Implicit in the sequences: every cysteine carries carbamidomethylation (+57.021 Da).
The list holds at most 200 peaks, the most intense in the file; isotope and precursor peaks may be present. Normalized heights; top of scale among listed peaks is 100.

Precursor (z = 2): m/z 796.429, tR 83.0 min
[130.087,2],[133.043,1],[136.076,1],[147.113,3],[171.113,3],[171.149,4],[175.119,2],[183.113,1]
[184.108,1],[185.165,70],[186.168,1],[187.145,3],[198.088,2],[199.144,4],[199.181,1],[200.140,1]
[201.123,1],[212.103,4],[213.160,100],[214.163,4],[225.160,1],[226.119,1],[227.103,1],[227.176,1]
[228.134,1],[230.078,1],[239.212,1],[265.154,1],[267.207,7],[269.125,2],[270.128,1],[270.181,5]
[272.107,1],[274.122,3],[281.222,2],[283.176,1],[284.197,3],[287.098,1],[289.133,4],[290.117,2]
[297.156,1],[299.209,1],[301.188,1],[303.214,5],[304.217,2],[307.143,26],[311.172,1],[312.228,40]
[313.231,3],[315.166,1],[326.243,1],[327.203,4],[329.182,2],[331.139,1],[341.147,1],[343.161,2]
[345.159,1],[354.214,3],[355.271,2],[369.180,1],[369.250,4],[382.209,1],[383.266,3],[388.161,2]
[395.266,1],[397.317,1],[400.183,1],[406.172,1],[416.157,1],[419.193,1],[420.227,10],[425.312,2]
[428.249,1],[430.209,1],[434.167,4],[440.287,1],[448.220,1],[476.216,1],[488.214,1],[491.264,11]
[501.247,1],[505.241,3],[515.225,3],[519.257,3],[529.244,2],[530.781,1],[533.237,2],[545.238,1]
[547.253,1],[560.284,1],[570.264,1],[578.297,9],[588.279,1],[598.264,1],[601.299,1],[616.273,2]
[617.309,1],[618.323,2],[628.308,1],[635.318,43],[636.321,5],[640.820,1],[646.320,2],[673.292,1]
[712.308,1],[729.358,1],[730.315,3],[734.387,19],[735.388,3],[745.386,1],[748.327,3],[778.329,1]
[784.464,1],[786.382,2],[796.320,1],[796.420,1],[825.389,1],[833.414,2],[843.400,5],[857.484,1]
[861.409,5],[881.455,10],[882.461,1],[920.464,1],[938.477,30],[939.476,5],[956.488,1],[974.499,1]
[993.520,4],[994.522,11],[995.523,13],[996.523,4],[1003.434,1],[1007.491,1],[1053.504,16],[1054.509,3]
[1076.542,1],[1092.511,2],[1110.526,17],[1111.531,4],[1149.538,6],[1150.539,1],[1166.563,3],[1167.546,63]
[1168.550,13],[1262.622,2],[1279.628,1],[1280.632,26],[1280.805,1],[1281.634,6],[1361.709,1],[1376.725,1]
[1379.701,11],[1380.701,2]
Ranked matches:
- IVVLGGN(+0.98)GFVGSAICK (99%)
Chemical formula: C71H118N18O21S | Calculated mass: 1590.8440 Da | Matched intensity: 78% | Bonds covered: 14 of 15 | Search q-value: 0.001
Fragment annotation: b2 at 213.160, a2 at 185.165, y12 at 1167.546, y6 at 635.318, b3 at 312.228, y9 at 938.477, y13 at 1280.632, y2 at 307.143, y7 at 734.387, y11 at 1110.526, y10 at 1053.504, y12 13C at 1168.550, y14 at 1379.701, y4 at 491.264, y8 at 881.455, y3 at 420.227, y5 at 578.297, y12-H2O at 1149.538, y13 13C at 1281.634, int VLG at 270.181, y9 13C at 939.476, y6 13C at 636.321, y11 13C at 1111.531, b2 13C at 214.163, int VV-CO at 171.149, y2-H2O at 289.133, int VV at 199.144, int VLGG at 327.203, int VVLG at 369.250, y1 at 147.113, y7 13C at 735.388, int LG at 171.113, int IC at 274.122, y10 13C at 1054.509, b3 13C at 313.231, int GSAI at 329.182, int LGGN(+0.98) at 343.161, y13-H2O at 1262.622, y1-NH3 at 130.087, y11-H2O at 1092.511, y14 13C at 1380.701, y2-NH3 at 290.117, b4 at 425.312, int LGG at 228.134, y11-NH3²⁺ at 547.253, a2 13C at 186.168, int AIC at 345.159, a4 at 397.317, int VGSA at 315.166, int N(+0.98)GFV at 419.193, y8 13C at 882.461, y9-H2O at 920.464, y6-H2O at 617.309, y13²⁺ at 640.820, int GGN(+0.98)G at 287.098, y12-H2O 13C at 1150.539, y5-H2O at 560.284, int GGN(+0.98) at 230.078, Imm-C(cam) at 133.043

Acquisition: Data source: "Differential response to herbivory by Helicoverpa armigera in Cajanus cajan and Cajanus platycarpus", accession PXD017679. Sample from Cajanus cajan. Sample conditions: material: leaf. The digesting enzyme was trypsin. Data were collected on Q Exactive HF.